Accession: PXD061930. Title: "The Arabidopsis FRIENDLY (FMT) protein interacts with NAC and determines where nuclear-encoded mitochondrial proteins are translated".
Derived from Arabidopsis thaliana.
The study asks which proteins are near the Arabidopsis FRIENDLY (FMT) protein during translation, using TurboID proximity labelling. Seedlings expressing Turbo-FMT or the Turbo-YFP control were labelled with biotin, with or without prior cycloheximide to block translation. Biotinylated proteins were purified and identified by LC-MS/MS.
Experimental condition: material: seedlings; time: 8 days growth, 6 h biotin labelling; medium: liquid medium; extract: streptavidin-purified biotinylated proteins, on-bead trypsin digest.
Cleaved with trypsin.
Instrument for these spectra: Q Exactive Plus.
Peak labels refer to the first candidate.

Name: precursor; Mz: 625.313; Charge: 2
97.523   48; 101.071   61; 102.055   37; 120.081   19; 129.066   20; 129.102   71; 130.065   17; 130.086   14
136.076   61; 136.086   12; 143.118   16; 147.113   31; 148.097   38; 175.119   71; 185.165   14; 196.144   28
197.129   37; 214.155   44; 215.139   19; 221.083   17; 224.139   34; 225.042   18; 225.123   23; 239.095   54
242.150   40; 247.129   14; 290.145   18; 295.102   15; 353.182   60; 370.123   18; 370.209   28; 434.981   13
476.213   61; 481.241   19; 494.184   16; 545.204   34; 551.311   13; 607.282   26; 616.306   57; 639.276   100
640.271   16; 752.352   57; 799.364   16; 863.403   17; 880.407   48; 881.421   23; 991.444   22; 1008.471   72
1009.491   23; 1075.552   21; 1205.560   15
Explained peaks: 101.071 [a1], 102.055 [imm(E)], 136.076 [imm(Y)], 175.119 [y1], 214.155 [a2], 224.139 [b2-H2O], 225.123 [b2-NH3], 242.150 [b2], 290.145 [y2], 353.182 [b3-NH3], 370.209 [b3], 476.213 [y4], 481.241 [b4-NH3], 616.306 [precursor-H2O^2], 639.276 [y5], 752.352 [y6], 863.403 [y7-NH3], 880.407 [y7], 991.444 [y8-NH3], 1008.471 [y8]
Likeliest peptide: QLQQLYGEDR [confident]
Modifications: none | Elemental formula: C53H84N16O19 | Share of listed intensity explained: 56% | Cleavages seen: 7 of 9 | Precursor neutral mass: 1248.611 Da | Order taken from the database: Q1-L2, G7-E8